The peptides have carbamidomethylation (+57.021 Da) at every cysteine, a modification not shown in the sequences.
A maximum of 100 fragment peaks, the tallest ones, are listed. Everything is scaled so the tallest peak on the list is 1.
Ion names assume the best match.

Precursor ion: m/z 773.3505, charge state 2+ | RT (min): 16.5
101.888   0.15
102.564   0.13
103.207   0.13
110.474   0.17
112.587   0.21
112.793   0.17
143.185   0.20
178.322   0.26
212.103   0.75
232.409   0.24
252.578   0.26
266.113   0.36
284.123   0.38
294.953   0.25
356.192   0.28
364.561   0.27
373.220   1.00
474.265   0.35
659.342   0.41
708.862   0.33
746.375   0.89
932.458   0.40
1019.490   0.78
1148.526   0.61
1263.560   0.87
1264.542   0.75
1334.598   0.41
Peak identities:
y(3): 373.220
y(4): 474.265
y(6): 659.342
y(7): 746.375
y(8): 932.458
y(9): 1019.490
y(10): 1148.526
y(11): 1263.560
y(12): 1334.598
b(2): 212.103
y(3)-17: 356.192
b(3)-17: 266.113
internal PAD: 284.123
Plausible peptides: {"NPADESWSNATPTR": "99%"}
PTMs: none | Chemical formula: C64H96N20O25 | Bond coverage: 9 of 13 | Residues whose order the peaks leave open: N1-P2, N9-A10, P12-R14

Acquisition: Taxon: Xenopus laevis. Sample conditions: material: egg extract replicating chromatin; fraction: band 06. For digestion, trypsin was used. Mass spectrometer used: Orbitrap Fusion Lumos.